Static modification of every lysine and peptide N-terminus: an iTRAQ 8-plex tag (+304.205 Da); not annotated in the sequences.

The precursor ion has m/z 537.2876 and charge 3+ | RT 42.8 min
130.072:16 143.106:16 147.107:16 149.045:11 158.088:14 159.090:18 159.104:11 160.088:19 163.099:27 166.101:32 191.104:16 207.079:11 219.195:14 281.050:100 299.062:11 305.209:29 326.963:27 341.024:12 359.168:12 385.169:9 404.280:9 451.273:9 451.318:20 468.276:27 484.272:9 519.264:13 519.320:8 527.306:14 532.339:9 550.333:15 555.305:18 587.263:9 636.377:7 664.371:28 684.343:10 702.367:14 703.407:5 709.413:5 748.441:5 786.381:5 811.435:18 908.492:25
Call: YSFPFNVIYR - 0.90
Calculated mass: 1608.8607 Da
Backbone bonds with an ion: 7 of 9
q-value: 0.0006
Protein match: Vitamin B12-dependent ribonucleotide reductase (TEU_03710, A0A097QSP7)
Protein positions: 659-668
Neutral mass: 1608.841 Da
Residues the ladder does not order: I8-R10
Interpreted peaks: whole tag (305.21), PFN internal (359.17), y3 (451.27), b1 (468.28), a2 (527.31), y4 (550.33), b2 (555.31), y5 (664.37), b3 (702.37), y6 (811.44), y7 (908.49)

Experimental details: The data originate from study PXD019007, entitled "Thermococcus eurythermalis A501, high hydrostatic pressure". Sample organism: Thermococcus eurythermalis. Sample conditions: strain: A501; material: cells; medium: Thermococcales rich medium; genome: CP008887-CP008888. Proteolysis: trypsin. The instrument in this experiment was TripleTOF 5600.